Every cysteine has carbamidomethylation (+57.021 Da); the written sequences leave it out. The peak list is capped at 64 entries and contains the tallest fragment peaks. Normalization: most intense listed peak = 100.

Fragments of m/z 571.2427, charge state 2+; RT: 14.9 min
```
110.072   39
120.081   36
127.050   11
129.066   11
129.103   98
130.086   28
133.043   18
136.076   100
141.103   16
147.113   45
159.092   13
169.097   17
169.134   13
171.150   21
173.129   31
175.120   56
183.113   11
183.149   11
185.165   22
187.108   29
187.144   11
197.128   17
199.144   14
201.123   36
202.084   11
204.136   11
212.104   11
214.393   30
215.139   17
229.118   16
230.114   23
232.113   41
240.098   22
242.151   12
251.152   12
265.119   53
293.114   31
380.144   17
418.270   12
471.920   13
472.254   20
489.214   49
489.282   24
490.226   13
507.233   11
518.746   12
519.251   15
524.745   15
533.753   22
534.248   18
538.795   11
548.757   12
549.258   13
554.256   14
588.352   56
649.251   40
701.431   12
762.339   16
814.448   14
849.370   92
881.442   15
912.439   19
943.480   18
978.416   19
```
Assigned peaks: y1+ at 175.120 | y5+ at 649.251 | y6+ at 762.339 | y7+ at 849.370 | y8+ at 978.416 | b2+ at 293.114 | b3+ at 380.144 | a2+ at 265.119 | imm(C(cam)) at 133.043 | imm(Y) at 136.076
Match: YESLCPGCR
Est. probability: 0.99
Modifications: only the fixed ones
Precursor error: +1.4 ppm
Explained intensity: 28%
Bond coverage: 5 of 8
Protein's organism: Danio rerio
Precursor neutral mass: 1140.471 Da
Peptide ends: one end was not made by the enzyme

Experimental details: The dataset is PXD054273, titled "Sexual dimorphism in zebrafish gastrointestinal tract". Sample organism: Danio rerio. Conditions of this sample: material: gastrointestinal tract. Protease: trypsin. MS/MS on Q Exactive HF, fragmentation by HCD.